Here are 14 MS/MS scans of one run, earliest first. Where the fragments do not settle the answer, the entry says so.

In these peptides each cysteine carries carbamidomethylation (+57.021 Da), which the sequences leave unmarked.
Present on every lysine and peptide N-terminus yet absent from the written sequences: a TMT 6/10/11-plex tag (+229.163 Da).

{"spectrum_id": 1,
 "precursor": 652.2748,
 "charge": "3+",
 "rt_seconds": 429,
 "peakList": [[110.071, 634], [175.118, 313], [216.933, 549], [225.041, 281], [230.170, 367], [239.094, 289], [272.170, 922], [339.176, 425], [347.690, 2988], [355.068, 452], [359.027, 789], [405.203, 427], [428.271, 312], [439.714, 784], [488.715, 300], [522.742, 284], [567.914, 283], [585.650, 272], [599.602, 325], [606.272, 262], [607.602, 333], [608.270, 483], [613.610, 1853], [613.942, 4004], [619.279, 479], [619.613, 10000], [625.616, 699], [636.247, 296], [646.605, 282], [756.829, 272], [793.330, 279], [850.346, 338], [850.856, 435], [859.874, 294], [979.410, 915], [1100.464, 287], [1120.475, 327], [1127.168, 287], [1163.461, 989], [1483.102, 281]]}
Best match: DSGSGSGSDS[Phospho]DHERPR [0.85]
Modifications: phosphorylation on S10; Precursor error: +0.5 ppm; Bond coverage: 6 of 15; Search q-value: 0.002
Interpreted peaks:
- imm. H, 110.071
- y1+, 175.118
- whole tag, 230.170
- y2+, 272.170
- y5-NH3++, 339.176
- y5++, 347.690
- y6++, 405.203
- y3+, 428.271
- y7-H3PO4++, 439.714
- prec-H3PO4+++, 619.613
- y15-H3PO4++, 756.829
- b14-H3PO4++, 793.330
- b9+, 979.410
- b11-H3PO4+, 1163.461

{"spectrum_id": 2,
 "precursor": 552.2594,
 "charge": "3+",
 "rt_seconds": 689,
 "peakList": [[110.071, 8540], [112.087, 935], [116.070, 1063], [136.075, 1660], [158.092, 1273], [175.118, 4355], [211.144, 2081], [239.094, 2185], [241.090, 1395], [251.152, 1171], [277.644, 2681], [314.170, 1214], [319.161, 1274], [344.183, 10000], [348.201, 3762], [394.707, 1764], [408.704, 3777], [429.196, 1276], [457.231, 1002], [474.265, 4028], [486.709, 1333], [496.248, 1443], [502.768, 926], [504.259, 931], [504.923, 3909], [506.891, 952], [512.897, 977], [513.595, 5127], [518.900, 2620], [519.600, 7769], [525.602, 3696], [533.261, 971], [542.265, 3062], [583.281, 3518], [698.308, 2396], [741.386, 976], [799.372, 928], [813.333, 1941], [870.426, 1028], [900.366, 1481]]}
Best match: RDADEPTS[Phospho]PTTR [0.90]; RDADEPT[Phospho]SPTTR [0.05]
Too few site-determining ions to place the modification firmly.
Modifications: phosphorylation on S8; Precursor error: +0.1 ppm; Bond coverage: 6 of 11; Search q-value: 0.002
Interpreted peaks (best match):
- imm. R-NH3, 112.087
- y1-NH3+, 158.092
- y1+, 175.118
- b2++, 251.152
- b4++, 344.183
- b5++, 408.704
- b6++, 457.231
- y4+, 474.265
- prec-H3PO4+++, 519.600
- b8-H3PO4++, 542.265
- y7-H3PO4+, 741.386
- b5-NH3+, 799.372
- y8-H3PO4+, 870.426

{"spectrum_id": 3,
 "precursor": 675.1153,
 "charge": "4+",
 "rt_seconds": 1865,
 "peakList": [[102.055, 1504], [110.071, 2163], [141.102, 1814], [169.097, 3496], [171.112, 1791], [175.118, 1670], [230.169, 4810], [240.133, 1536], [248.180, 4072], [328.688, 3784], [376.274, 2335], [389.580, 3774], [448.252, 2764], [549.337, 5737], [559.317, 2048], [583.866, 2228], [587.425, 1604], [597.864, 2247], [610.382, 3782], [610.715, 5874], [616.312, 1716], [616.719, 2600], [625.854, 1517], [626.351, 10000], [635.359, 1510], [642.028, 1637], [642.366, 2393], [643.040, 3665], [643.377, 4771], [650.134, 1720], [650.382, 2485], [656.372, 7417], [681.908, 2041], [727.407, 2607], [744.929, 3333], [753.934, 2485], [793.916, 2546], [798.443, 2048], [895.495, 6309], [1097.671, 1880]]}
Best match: KPTGSVS[Phospho]PPAGSPTPAAPPSSIR [0.55]; KPTGS[Phospho]VSPPAGSPTPAAPPSSIR [0.30]; KPT[Phospho]GSVSPPAGSPTPAAPPSSIR [0.10]
Too few site-determining ions to place the modification firmly.
Interpreted peaks (best match):
- y1+, 175.118
- whole tag, 230.169
- internal-PAA, 240.133
- y6++, 328.688
- y9++, 448.252
- b7-H3PO4++, 549.337
- y5+, 559.317
- b1+, 587.425
- b8-H3PO4++, 597.864
- y6+, 656.372
- b10-H3PO4++, 681.908
- y7+, 727.407
- b12-H3PO4++, 753.934
- b12-H2O++, 793.916
- y8+, 798.443
- y9+, 895.495
- b7-H3PO4+, 1097.671

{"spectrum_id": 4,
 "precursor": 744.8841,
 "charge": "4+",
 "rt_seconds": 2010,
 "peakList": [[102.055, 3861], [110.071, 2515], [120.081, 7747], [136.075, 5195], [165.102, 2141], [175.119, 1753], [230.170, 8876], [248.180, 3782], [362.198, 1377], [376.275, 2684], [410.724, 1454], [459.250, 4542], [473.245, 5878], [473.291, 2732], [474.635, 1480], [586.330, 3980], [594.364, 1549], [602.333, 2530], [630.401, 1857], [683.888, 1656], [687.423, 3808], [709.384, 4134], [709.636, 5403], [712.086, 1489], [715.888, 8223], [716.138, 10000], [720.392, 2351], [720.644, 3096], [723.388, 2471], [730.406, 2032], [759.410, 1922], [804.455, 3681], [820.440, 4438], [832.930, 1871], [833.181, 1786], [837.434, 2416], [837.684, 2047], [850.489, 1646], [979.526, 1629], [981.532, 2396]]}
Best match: ISTVGYESSPKPSTS[Phospho]PPHLGSPGR [0.65]; ISTVGYESSPKPS[Phospho]TSPPHLGSPGR [0.10]; ISTVGYESSPKPST[Phospho]SPPHLGSPGR [0.10]; ISTVGYESS[Phospho]PKPSTSPPHLGSPGR [0.10]
Too few site-determining ions to place the modification firmly.
Interpreted peaks (best match):
- imm. E, 102.055
- imm. H, 110.071
- imm. Y, 136.075
- y3++, 165.102
- y1+, 175.119
- whole tag, 230.170
- y7++, 362.198
- y8++, 410.724
- y9++, 459.250
- y5+, 473.245
- y6+, 586.330
- b4+, 630.401
- b5+, 687.423
- prec-H3PO4++++, 720.392
- prec-H3PO4++++ 13C, 720.644
- y7+, 723.388
- b11++, 804.455
- y8+, 820.440
- b6+, 850.489
- b7+, 979.526
- b15-H3PO4++, 981.532

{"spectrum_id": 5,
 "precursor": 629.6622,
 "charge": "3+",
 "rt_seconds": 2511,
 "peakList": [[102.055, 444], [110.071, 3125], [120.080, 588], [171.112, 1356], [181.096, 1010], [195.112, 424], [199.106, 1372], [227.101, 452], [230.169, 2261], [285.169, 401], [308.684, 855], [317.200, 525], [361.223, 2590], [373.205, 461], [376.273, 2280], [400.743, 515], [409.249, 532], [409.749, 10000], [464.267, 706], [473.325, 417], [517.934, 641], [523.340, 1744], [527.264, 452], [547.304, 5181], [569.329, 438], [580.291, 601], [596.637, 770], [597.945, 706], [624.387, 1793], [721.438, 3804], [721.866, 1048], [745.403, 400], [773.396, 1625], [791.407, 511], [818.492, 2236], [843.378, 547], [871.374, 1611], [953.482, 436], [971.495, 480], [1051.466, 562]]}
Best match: SFT[Phospho]PEPTPPTFK [0.99]
Modifications: phosphorylation on T3; Precursor error: +0.8 ppm; Bond coverage: 8 of 11
Interpreted peaks:
- imm. E, 102.055
- imm. F, 120.080
- internal-PT-CO, 171.112
- internal-PT-H2O, 181.096
- internal-PP, 195.112
- internal-PT, 199.106
- internal-PE, 227.101
- whole tag, 230.169
- b1+, 317.200
- y4++, 361.223
- y1+, 376.273
- y5-H2O++, 400.743
- y5++, 409.749
- b2+, 464.267
- y2+, 523.340
- b3-H3PO4+, 547.304
- y3+, 624.387
- y4+, 721.438
- b5-H3PO4+, 773.396
- y5+, 818.492
- a5+, 843.378
- b5+, 871.374
- b7-H3PO4+, 971.495
- b7-H2O+, 1051.466

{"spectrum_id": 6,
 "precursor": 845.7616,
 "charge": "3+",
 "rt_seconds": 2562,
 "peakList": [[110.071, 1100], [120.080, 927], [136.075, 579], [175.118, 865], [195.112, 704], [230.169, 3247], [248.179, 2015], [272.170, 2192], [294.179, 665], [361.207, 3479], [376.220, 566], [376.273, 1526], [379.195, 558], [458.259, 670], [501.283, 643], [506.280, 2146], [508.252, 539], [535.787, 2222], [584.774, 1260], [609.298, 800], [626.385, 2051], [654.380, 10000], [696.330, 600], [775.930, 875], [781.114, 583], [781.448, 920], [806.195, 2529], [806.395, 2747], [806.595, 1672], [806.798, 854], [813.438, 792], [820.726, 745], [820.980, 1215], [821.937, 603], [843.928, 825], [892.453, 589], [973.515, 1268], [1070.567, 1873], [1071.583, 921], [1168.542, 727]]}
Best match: MPPVPPPSFTSPPSTIS[Phospho]PHPR [0.70]; MPPVPPPSFTSPPS[Phospho]TISPHPR [0.15]; MPPVPPPSFTSPPST[Phospho]ISPHPR [0.05]
Too few site-determining ions to place the modification firmly.
Interpreted peaks (best match):
- imm. H, 110.071
- imm. F, 120.080
- y1+, 175.118
- internal-PP, 195.112
- whole tag, 230.169
- y2+, 272.170
- internal-PPV, 294.179
- b1+, 361.207
- internal-PPPS, 379.195
- b2+, 458.259
- y4+, 506.280
- y10-H3PO4++, 535.787
- y10++, 584.774
- a4+, 626.385
- b4+, 654.380
- y16-H3PO4++, 843.928
- y17-H3PO4++, 892.453
- y9-H3PO4+, 973.515
- y10-H3PO4+, 1070.567
- y10+, 1168.542

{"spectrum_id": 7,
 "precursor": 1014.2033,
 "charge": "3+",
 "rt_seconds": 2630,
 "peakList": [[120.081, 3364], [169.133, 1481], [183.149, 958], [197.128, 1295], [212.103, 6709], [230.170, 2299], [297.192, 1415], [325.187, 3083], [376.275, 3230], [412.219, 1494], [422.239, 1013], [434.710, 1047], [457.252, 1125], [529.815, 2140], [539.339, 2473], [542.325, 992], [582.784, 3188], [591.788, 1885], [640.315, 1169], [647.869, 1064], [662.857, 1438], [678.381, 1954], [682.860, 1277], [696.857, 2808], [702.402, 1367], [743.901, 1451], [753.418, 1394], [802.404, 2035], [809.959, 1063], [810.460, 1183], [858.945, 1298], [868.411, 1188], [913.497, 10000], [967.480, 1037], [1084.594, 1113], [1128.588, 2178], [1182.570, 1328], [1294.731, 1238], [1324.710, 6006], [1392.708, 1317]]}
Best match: RSS[Phospho]LDVSQPLPNIPVSQPNYYK [0.55]; RS[Phospho]SLDVSQPLPNIPVSQPNYYK [0.45]
Too few site-determining ions to place the modification firmly.
Interpreted peaks (best match):
- internal-PV-CO, 169.133
- internal-PV, 197.128
- internal-PN, 212.103
- whole tag, 230.170
- internal-LPN, 325.187
- y1+, 376.275
- internal-VSQP, 412.219
- internal-PLPN, 422.239
- b5++, 434.710
- y5++, 457.252
- y2+, 539.339
- b3-H3PO4+, 542.325
- b8-H2O++, 582.784
- b8++, 591.788
- b9++, 640.315
- b10-H3PO4++, 647.869
- y9++, 662.857
- b10++, 696.857
- y3+, 702.402
- b12-H3PO4++, 753.418
- b12++, 802.404
- b13-H3PO4++, 809.959
- b13-H3PO4++ 13C, 810.460
- b13++, 858.945
- b5+, 868.411
- y5+, 913.497
- b6+, 967.480
- b8-H3PO4+, 1084.594
- y7+, 1128.588
- b8+, 1182.570
- b10-H3PO4+, 1294.731
- y9+, 1324.710
- b10+, 1392.708

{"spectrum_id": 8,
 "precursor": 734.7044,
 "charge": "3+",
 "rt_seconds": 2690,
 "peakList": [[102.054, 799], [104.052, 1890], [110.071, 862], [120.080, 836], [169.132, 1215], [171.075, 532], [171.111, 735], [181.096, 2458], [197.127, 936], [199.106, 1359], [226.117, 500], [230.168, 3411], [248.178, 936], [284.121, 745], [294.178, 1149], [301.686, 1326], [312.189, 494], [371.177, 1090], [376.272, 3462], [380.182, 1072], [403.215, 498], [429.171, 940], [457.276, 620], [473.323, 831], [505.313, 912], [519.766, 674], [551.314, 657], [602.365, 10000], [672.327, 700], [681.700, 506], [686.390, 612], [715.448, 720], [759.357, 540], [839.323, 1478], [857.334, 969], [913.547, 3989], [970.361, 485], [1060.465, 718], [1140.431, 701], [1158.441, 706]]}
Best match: NMS[Phospho]QSMSTLPTLPEK [0.98]
Modifications: phosphorylation on S3; Precursor error: +1.6 ppm; Bond coverage: 6 of 14; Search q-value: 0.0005
Interpreted peaks:
- imm. E, 102.054
- imm. M, 104.052
- internal-PT-CO, 171.111
- internal-PT-H2O, 181.096
- internal-PT, 199.106
- whole tag, 230.168
- internal-TLP-H2O, 294.178
- y3++, 301.686
- internal-TLP, 312.189
- y1+, 376.272
- y6++, 457.276
- y2+, 505.313
- y3+, 602.365
- b4-H3PO4+, 672.327
- y4+, 715.448
- b5-H3PO4+, 759.357
- b5-H2O+, 839.323
- b5+, 857.334
- y6+, 913.547
- b6-H2O+, 970.361
- b8-H2O+, 1158.441

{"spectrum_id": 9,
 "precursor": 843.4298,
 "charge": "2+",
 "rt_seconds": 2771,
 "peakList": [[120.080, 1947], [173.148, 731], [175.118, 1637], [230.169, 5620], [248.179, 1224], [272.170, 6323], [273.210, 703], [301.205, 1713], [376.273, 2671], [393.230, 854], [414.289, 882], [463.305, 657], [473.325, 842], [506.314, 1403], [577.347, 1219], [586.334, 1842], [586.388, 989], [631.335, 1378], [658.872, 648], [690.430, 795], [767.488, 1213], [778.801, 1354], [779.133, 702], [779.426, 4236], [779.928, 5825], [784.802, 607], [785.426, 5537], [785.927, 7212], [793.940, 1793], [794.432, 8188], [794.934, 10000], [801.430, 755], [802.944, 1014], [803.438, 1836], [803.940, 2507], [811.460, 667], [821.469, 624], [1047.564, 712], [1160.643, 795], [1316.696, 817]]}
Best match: ALGDFNSLISS[Phospho]PR [0.90]; ALGDFNSLIS[Phospho]SPR [0.05]
Too few site-determining ions to place the modification firmly.
Modifications: phosphorylation on S11; Precursor error: +3.7 ppm; Bond coverage: 7 of 12
Interpreted peaks (best match):
- imm. F, 120.080
- y1+, 175.118
- whole tag, 230.169
- y2+, 272.170
- a1+, 273.210
- b1+, 301.205
- b2+, 414.289
- b4+, 586.334
- prec-H3PO4++, 794.432
- prec-H3PO4++ 13C, 794.934
- b8+, 1047.564
- b9+, 1160.643
- b11-H3PO4+, 1316.696

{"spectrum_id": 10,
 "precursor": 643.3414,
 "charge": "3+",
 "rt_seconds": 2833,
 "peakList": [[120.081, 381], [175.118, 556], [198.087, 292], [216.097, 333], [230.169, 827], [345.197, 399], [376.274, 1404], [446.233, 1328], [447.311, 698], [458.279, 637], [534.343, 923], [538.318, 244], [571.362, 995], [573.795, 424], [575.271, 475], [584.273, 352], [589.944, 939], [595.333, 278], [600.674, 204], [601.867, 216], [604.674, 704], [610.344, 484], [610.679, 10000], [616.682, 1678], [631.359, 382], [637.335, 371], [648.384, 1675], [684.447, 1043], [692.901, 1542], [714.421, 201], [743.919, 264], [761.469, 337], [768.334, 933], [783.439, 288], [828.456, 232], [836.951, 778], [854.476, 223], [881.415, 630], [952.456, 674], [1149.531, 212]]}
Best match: S[Phospho]IEELANTLNSAK [0.99]
Modifications: phosphorylation on S1; Precursor error: -2.4 ppm; Bond coverage: 8 of 12; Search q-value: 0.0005
Interpreted peaks:
- internal-NT-H2O, 198.087
- internal-NT, 216.097
- whole tag, 230.169
- y1+, 376.274
- y2+, 447.311
- y3+, 534.343
- prec-H3PO4+++, 610.679
- y4-NH3+, 631.359
- prec-H2O+++, 637.335
- y4+, 648.384
- y5+, 761.469
- b4+, 768.334
- b5-H3PO4+, 783.439
- b6-H3PO4+, 854.476
- b5+, 881.415
- b6+, 952.456
- b8-H2O+, 1149.531

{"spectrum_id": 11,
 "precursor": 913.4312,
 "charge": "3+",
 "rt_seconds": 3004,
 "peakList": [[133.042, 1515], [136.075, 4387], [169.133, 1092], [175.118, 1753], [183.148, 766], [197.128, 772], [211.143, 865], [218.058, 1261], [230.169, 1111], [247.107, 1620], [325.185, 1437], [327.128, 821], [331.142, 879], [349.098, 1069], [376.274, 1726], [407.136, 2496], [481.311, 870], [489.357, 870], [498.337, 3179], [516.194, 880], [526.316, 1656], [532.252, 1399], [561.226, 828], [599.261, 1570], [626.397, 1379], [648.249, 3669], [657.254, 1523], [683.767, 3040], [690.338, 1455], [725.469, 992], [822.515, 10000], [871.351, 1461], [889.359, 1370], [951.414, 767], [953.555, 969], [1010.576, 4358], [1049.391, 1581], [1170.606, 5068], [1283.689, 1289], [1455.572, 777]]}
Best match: NNS[Phospho]YTCYTAAICGMPVQPLLR [0.98]
Modifications: phosphorylation on S3; Precursor error: +3.2 ppm; Bond coverage: 11 of 20; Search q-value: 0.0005
Interpreted peaks:
- imm. C(cam), 133.042
- imm. Y, 136.075
- internal-PV-CO, 169.133
- y1+, 175.118
- internal-PL-CO, 183.148
- internal-PV, 197.128
- internal-PL, 211.143
- internal-CG, 218.058
- whole tag, 230.169
- internal-PVQ, 325.185
- internal-ICG, 331.142
- internal-CGM, 349.098
- y4-NH3+, 481.311
- y4+, 498.337
- y5+, 626.397
- b4-H3PO4+, 690.338
- y6+, 725.469
- y7+, 822.515
- b5-H2O+, 871.351
- b5+, 889.359
- b6-H3PO4+, 951.414
- y8+, 953.555
- y9+, 1010.576
- b6+, 1049.391
- y10+, 1170.606
- y11+, 1283.689
- b10+, 1455.572

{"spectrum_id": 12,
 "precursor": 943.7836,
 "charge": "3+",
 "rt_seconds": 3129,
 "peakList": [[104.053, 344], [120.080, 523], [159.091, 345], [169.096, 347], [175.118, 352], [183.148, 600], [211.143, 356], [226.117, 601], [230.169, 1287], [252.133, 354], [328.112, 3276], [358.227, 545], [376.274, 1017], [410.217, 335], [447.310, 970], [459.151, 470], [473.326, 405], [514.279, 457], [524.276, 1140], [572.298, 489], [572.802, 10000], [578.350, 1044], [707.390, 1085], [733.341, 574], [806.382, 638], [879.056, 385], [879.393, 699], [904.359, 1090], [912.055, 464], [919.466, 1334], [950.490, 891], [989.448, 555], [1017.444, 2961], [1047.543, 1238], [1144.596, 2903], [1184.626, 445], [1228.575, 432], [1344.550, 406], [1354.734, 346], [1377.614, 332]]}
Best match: QSS[Phospho]YEIPDDMPLPPGWEMAK [0.55]; QS[Phospho]SYEIPDDMPLPPGWEMAK [0.40]
Too few site-determining ions to place the modification firmly.
Interpreted peaks (best match):
- imm. M, 104.053
- imm. W, 159.091
- internal-IP-CO, 183.148
- internal-IP, 211.143
- whole tag, 230.169
- internal-PPG, 252.133
- internal-PDD, 328.112
- b1+, 358.227
- y1+, 376.274
- y2+, 447.310
- internal-PDDM, 459.151
- b3-H3PO4+, 514.279
- y7++, 524.276
- y8++, 572.802
- y3+, 578.350
- y4+, 707.390
- b5-H3PO4+, 806.382
- b5+, 904.359
- b6-H3PO4+, 919.466
- y6+, 950.490
- a6+, 989.448
- b6+, 1017.444
- y7+, 1047.543
- y8+, 1144.596
- b9+, 1344.550
- y10+, 1354.734
- b10-H3PO4+, 1377.614

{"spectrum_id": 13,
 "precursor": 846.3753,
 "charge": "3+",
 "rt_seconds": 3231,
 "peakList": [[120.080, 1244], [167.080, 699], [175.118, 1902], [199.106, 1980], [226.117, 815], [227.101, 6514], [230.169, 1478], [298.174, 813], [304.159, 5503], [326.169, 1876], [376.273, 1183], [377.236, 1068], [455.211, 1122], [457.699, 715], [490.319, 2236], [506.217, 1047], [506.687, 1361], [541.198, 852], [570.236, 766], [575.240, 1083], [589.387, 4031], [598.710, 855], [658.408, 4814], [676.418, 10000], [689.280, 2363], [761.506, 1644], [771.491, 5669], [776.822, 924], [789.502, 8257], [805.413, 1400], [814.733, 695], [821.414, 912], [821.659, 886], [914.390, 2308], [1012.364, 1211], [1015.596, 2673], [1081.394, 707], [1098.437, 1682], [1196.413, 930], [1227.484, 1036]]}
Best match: FLVSIPEVEDS[Phospho]PQNS[Phospho]SDER [0.90]; FLVSIPEVEDS[Phospho]PQNSS[Phospho]DER [0.05]
Too few site-determining ions to place the modification firmly.
Modifications: phosphorylation on S11 and phosphorylation on S15; Precursor error: +2.6 ppm; Bond coverage: 10 of 18; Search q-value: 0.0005
Interpreted peaks (best match):
- imm. F, 120.080
- y1+, 175.118
- internal-PE-CO, 199.106
- internal-PQ, 226.117
- internal-PE, 227.101
- whole tag, 230.169
- internal-SIP, 298.174
- y2+, 304.159
- internal-PEV, 326.169
- b1+, 377.236
- internal-PEVE, 455.211
- y8-H3PO4++, 457.699
- b2+, 490.319
- y4+, 506.217
- y8++, 506.687
- y9-H3PO4++, 541.198
- internal-PEVED, 570.236
- y5-H3PO4+, 575.240
- b3+, 589.387
- y10-H3PO4++, 598.710
- b4-H2O+, 658.408
- b4+, 676.418
- y6-H3PO4+, 689.280
- a5+, 761.506
- b5-H2O+, 771.491
- b5+, 789.502
- y8-H3PO4+, 914.390
- y8+, 1012.364
- b7+, 1015.596
- y9-H3PO4+, 1081.394
- y10-H3PO4+, 1196.413

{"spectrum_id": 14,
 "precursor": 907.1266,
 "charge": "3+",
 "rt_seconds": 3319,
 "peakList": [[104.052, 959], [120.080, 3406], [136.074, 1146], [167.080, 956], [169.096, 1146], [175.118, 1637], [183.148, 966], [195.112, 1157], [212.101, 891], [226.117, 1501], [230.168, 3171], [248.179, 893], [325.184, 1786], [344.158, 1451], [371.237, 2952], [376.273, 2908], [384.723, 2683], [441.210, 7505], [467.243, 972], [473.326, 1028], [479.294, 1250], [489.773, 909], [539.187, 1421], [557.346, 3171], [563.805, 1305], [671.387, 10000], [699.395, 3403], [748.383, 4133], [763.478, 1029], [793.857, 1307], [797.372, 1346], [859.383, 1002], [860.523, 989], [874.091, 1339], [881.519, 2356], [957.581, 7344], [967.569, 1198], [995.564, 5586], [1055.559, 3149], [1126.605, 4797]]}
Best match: LVDNPLNMPPYT[Phospho]PPPILS[Phospho]PVR [0.90]; LVDNPLNMPPY[Phospho]TPPPILS[Phospho]PVR [0.05]
Too few site-determining ions to place the modification firmly.
Modifications: phosphorylation on T12 and phosphorylation on S18; Precursor error: +4.4 ppm; Bond coverage: 8 of 20
Interpreted peaks (best match):
- imm. M, 104.052
- imm. Y, 136.074
- y1+, 175.118
- internal-PP, 195.112
- internal-NP, 212.101
- whole tag, 230.168
- internal-NPL, 325.184
- y3+, 371.237
- y9-H3PO4++, 479.294
- internal-PPYT[Phospho], 539.187
- b3+, 557.346
- b4+, 671.387
- y13-H3PO4++, 748.383
- y7-H3PO4+, 763.478
- y13++, 797.372
- y8-H3PO4+, 860.523
- b6+, 881.519
- y9-H3PO4+, 957.581
- a7+, 967.569
- b7+, 995.564
- y9+, 1055.559
- b8+, 1126.605

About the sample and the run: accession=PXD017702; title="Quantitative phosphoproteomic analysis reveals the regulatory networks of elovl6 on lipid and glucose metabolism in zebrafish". organism=Danio rerio. Sample conditions: material: liver; extract: IMAC phosphopeptide enrichment; tmt mix: wild type and elovl6 knockout livers. Cleaved with trypsin. How were the spectra acquired? On Q Exactive Plus, using HCD.